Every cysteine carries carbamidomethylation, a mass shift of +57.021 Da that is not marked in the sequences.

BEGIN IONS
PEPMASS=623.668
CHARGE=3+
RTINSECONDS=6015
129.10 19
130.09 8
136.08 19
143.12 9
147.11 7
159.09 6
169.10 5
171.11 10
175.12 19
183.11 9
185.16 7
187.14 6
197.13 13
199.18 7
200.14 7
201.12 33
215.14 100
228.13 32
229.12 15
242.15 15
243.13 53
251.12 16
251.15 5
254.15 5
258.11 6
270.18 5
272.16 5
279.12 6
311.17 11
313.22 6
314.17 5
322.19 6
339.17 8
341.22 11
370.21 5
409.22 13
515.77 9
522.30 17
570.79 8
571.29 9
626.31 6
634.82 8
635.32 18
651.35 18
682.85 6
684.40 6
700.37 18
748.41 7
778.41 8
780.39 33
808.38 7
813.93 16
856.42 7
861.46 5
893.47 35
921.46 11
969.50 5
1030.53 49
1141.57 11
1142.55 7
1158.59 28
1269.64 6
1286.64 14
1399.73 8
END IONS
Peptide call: LEAGVLQQHLEEISFR - very high, 99%
Molecular formula: C83H133N23O26 | Calculated monoisotopic mass: 1867.9792 Da | Intensity explained: 70% | Cleavages seen: 13 of 15 | Stretches of unproven order: L1-E2, G4-V5
Peak identities:
175.12 y(1)
183.11 internal IS-H2O
201.12 internal IS
215.14 a(2)
228.13 internal AGV
242.15 internal LQ
243.13 b(2)
251.15 internal HL
258.11 internal EAG
270.18 internal GVL
314.17 b(3)
322.19 y(2)
341.22 internal VLQ
370.21 internal LQQ
409.22 y(3)
515.77 y(8)++
522.30 y(4)
570.79 y(9)-H2O++
571.29 y(9)-NH3++
634.82 y(10)-H2O++
635.32 y(10)-NH3++
651.35 y(5)
700.37 y(11)++
778.41 y(13)++
780.39 y(6)
813.93 y(14)++
893.47 y(7)
1030.53 y(8)
1141.57 y(9)-NH3
1158.59 y(9)
1286.64 y(10)
1399.73 y(11)

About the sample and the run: Protein digestion was performed with trypsin. The peptides were measured on Q Exactive HF.